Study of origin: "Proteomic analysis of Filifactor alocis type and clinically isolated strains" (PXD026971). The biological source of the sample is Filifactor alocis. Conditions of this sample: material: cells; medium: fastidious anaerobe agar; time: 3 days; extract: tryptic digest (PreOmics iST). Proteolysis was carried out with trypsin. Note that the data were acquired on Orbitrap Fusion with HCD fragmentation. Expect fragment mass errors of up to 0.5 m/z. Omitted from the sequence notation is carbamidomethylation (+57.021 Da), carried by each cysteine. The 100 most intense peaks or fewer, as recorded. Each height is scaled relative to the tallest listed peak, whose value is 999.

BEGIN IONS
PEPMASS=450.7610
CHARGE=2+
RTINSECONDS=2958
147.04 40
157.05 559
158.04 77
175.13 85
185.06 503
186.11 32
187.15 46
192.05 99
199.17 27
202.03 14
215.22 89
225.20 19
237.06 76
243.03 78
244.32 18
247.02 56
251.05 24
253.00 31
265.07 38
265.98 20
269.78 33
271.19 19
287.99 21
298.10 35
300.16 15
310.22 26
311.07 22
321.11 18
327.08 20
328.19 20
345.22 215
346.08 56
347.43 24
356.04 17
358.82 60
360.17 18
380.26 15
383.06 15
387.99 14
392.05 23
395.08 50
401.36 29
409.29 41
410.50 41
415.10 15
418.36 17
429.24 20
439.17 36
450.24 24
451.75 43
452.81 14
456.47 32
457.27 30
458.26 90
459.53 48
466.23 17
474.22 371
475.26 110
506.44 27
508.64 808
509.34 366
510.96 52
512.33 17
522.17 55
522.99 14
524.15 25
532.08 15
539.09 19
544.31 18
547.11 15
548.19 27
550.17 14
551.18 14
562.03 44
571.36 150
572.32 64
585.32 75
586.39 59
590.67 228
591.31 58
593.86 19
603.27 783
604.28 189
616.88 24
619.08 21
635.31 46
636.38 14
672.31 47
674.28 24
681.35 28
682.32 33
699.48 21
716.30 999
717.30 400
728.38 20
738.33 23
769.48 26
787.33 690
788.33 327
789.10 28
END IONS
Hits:
1. IAIEEGLR 99%
Precursor mass error: -0.2 ppm
Matched intensity: 56%
Bond coverage: 6 of 7
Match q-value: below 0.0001
Protein match: Elongation factor Tu (tuf, E8RK92)
Protein positions: 370-377
Organism: Filifactor alocis
Order not shown by the fragments: G6-L7
Matched peaks:
  157.05 a2
  175.13 y1
  185.06 b2
  298.10 b3
  345.22 y3
  409.29 b4-18
  474.22 y4
  475.26 y4 13C
  603.27 y5
  604.28 y5 13C
  716.30 y6
  717.30 y6 13C
  769.48 y7-18
  787.33 y7
  788.33 y7 13C